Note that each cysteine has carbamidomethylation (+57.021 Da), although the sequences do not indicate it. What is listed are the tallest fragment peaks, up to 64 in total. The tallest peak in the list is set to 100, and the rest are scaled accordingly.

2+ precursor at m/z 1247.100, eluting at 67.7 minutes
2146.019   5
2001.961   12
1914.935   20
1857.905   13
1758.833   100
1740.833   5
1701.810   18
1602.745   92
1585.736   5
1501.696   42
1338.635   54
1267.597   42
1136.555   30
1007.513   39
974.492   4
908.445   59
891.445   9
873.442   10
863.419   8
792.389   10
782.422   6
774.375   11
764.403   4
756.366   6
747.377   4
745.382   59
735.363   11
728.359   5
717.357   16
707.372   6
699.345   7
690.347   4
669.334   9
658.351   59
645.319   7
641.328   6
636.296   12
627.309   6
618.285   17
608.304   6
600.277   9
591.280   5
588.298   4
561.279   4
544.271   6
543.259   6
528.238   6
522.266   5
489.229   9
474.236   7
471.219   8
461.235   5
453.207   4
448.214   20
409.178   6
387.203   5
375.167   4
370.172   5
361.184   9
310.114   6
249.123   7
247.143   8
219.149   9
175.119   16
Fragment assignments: 175.12 is y1+, 361.18 is y3+, 448.21 is y4+, 658.35 is y6+, 745.38 is y7+, 908.45 is y8+, 1007.51 is y9+, 1136.56 is y10+, 1267.60 is y11+, 1338.64 is y12+, 1501.70 is y13+, 1602.75 is y14+, 1701.81 is y15+, 1758.83 is y16+, 1857.91 is y17+, 1914.94 is y18+, 2001.96 is y19+, 2146.02 is y21+, 247.14 is b2+, 636.30 is b7+, 735.36 is b8+, 792.39 is b9+, 544.27 is y5-NH3+, 641.33 is y6-NH3+, 728.36 is y7-NH3+, 1740.83 is y16-H2O+, 387.20 is b4-H2O+, 474.24 is b5-H2O+, 618.29 is b7-H2O+, 717.36 is b8-H2O+, 774.38 is b9-H2O+, 873.44 is b10-H2O+, 974.49 is b11-H2O+, 219.15 is a2+, 608.30 is a7+, 707.37 is a8+, 249.12 is internal FT, 461.24 is internal YSPI
Rank 1: VFTGSSGVGVTYAMEVYSPISGER
Estimated probability: 0.99
Modified residues: none
Explained intensity: 85%
Bonds covered: 19 of 23
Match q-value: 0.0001
Residues the ladder does not order: V1-F2, G4-S5, P19-I20, G22-E23

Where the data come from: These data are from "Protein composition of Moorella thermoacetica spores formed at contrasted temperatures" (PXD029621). Organism: Moorella thermoacetica ATCC 39073. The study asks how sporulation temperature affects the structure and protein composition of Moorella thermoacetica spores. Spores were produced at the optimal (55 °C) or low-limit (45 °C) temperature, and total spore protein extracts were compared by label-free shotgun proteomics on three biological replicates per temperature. Conditions of this sample: strain: ATCC 39073; material: spores; treatment: sporulation at 55 °C; medium: meat liver agar; extract: total spore protein extract. Enzymatic digestion was performed using trypsin. MS2 spectra: HCD, acquired on Exactive Plus.